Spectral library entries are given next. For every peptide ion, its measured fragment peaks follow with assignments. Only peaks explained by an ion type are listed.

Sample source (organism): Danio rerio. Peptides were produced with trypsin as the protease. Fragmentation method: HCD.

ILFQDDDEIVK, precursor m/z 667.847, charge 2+
<p m="147.113" h="196"/> (y1)
<p m="185.165" h="131"/> (internal IV-CO)
<p m="199.181" h="999"/> (a2)
<p m="213.160" h="58"/> (internal IV)
<p m="217.082" h="45"/> (internal DE-CO)
<p m="227.176" h="485"/> (b2)
<p m="233.166" h="177"/> (internal LF-CO)
<p m="243.134" h="27"/> (internal EI)
<p m="244.093" h="30"/> (internal QD)
<p m="245.077" h="42"/> (internal DE)
<p m="246.182" h="153"/> (y2)
<p m="261.160" h="56"/> (internal LF)
<p m="276.135" h="180"/> (internal FQ)
<p m="346.089" h="24"/> (internal DDD)
<p m="358.162" h="36"/> (internal DEI)
<p m="359.121" h="21"/> (internal QDD)
<p m="359.266" h="93"/> (y3)
<p m="360.105" h="42"/> (internal DDE)
<p m="374.244" h="23"/> (b3)
<p m="389.219" h="23"/> (internal LFQ)
<p m="391.162" h="32"/> (internal FQD)
<p m="470.298" h="21"/> (y4-H2O)
<p m="472.223" h="64"/> (y8-H2O^2)
<p m="473.190" h="31"/> (internal DDEI)
<p m="475.132" h="145"/> (internal DDDE)
<p m="488.309" h="103"/> (y4)
<p m="546.250" h="71"/> (y9-NH3^2)
<p m="554.763" h="63"/> (y9^2)
<p m="603.337" h="89"/> (y5)
<p m="718.362" h="143"/> (y6)
<p m="833.391" h="561"/> (y7)
<p m="943.439" h="88"/> (y8-H2O)
<p m="944.422" h="308"/> (y8-NH3)
<p m="961.450" h="330"/> (y8)
<p m="1108.518" h="726"/> (y9)
<p m="1221.602" h="144"/> (y10)
Assignment confidence: firm, 99%

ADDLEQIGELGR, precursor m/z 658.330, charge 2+
<p m="158.093" h="35"/> (y1-NH3)
<p m="159.077" h="112"/> (a2)
<p m="175.120" h="149"/> (y1)
<p m="187.072" h="299"/> (b2)
<p m="201.124" h="223"/> (internal DL-CO)
<p m="214.156" h="22"/> (internal QI-CO)
<p m="215.115" h="45"/> (y2-NH3)
<p m="215.140" h="94"/> (internal LE-CO)
<p m="225.123" h="25"/> (internal LE-H2O)
<p m="229.119" h="102"/> (internal DL)
<p m="230.113" h="41"/> (internal EQ-CO)
<p m="231.062" h="57"/> (internal DD)
<p m="232.141" h="157"/> (y2)
<p m="240.099" h="62"/> (internal EQ-H2O)
<p m="242.150" h="30"/> (internal QI)
<p m="243.135" h="107"/> (internal LE)
<p m="258.109" h="73"/> (internal EQ)
<p m="284.088" h="35"/> (b3-H2O)
<p m="300.156" h="49"/> (internal IGE)
<p m="302.099" h="959"/> (b3)
<p m="328.199" h="50"/> (y3-NH3)
<p m="344.147" h="45"/> (internal DDL)
<p m="345.225" h="241"/> (y3)
<p m="353.183" h="25"/> (internal LEQ-H2O)
<p m="357.178" h="45"/> (internal GELG)
<p m="371.193" h="64"/> (internal LEQ)
<p m="377.717" h="32"/> (y7-H2O^2)
<p m="387.189" h="148"/> (a4)
<p m="397.173" h="18"/> (b4-H2O)
<p m="415.183" h="90"/> (b4)
<p m="473.189" h="28"/> (internal DDLE)
<p m="474.268" h="80"/> (y4)
<p m="486.223" h="26"/> (internal DLEQ)
<p m="513.280" h="20"/> (y5-H2O)
<p m="514.264" h="33"/> (y5-NH3)
<p m="516.230" h="38"/> (a5)
<p m="526.215" h="53"/> (b5-H2O)
<p m="531.290" h="999"/> (y5)
<p m="544.227" h="79"/> (b5)
<p m="644.374" h="529"/> (y6)
<p m="654.274" h="19"/> (b6-H2O)
<p m="672.284" h="49"/> (b6)
<p m="754.424" h="62"/> (y7-H2O)
<p m="755.409" h="181"/> (y7-NH3)
<p m="772.433" h="645"/> (y7)
<p m="883.465" h="115"/> (y8-H2O)
<p m="901.476" h="654"/> (y8)
<p m="1014.563" h="99"/> (y9)
<p m="1129.589" h="93"/> (y10)
Assignment confidence: firm, 99%

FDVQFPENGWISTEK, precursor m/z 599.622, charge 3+
<p m="159.092" h="804"/> (imm W)
<p m="189.089" h="109"/> (internal ST)
<p m="199.108" h="188"/> (internal PE-CO)
<p m="227.103" h="430"/> (internal PE)
<p m="228.135" h="505"/> (internal VQ)
<p m="235.108" h="254"/> (a2)
<p m="248.140" h="138"/> (internal QF-CO)
<p m="258.146" h="134"/> (y2-H2O)
<p m="263.104" h="640"/> (b2)
<p m="276.136" h="246"/> (internal QF)
<p m="276.156" h="192"/> (y2)
<p m="341.147" h="243"/> (internal PEN)
<p m="343.161" h="113"/> (internal DVQ)
<p m="358.152" h="185"/> (internal NGW)
<p m="362.173" h="291"/> (b3)
<p m="377.204" h="303"/> (y3)
<p m="464.237" h="999"/> (y4)
<p m="490.230" h="230"/> (b4)
<p m="577.321" h="849"/> (y5)
<p m="580.786" h="128"/> (y10^2)
<p m="581.284" h="136"/> (y10^2 isotope)
<p m="609.304" h="163"/> (a5)
<p m="637.301" h="241"/> (b5)
<p m="763.404" h="134"/> (y6)
<p m="820.420" h="237"/> (y7)
<p m="934.473" h="342"/> (y8)
<p m="1160.568" h="151"/> (y10)
Assignment confidence: firm, 99%